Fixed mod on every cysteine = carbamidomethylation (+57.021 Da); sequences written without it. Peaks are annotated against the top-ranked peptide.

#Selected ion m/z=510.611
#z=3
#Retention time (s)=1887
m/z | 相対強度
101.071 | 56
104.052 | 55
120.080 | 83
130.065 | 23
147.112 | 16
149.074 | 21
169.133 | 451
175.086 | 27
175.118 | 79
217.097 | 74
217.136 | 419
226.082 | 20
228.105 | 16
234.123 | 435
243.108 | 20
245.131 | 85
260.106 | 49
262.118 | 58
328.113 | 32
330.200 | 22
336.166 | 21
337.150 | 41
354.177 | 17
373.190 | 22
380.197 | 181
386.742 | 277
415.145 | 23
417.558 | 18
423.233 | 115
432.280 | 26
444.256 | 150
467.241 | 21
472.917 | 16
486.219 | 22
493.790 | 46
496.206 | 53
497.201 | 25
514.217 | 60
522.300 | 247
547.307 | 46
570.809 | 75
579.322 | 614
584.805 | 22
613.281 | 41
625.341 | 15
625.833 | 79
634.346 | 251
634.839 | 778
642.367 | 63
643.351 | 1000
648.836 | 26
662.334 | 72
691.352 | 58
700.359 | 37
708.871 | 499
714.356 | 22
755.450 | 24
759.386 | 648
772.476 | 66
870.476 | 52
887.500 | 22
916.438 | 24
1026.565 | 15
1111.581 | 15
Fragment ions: 175.12: y1 | 330.20: y5(2+) | 772.48: y6 | 386.74: y6(2+) | 887.50: y7 | 444.26: y7(2+) | 493.79: y8(2+) | 522.30: y9(2+) | 579.32: y10(2+) | 643.35: y11(2+) | 708.87: y12(2+) | 472.92: y12(3+) | 245.13: b2 | 373.19: b3 | 642.37: y5-17 | 755.45: y6-17 | 870.48: y7-17 | 1026.57: y9-17 | 570.81: y10-17(2+) | 634.35: y11-18(2+) | 634.84: y11-17(2+) | 700.36: y12-17(2+) | 217.14: a2 | 243.11: QN internal | 260.11: MQ internal | 101.07: Q immonium | 104.05: M immonium
First choice: LMQNGVDISQIRR
Confidence: 99%
Could also be: n/a
Formula: C63H112N22O20S
Explained intensity: 63%
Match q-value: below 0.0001
Order taken from the database: S9-R12
Probable second peptide in the scan: NFPDDSVVK [z=2] - 147.11: y1 | 262.12: b2 | 432.28: y4 | 547.31: y5 | 662.33: y6 | 759.39: y7

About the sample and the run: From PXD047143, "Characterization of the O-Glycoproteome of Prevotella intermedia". Organism(s): Prevotella intermedia ATCC 25611 = DSM 20706. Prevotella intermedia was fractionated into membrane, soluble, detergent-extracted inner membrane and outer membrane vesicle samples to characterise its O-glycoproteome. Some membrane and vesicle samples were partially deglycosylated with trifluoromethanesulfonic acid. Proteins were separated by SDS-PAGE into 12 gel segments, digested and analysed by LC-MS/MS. Sample details: strain: ATCC 25611. The peptides result from digestion with trypsin. Acquisition instrument: Orbitrap Fusion Lumos.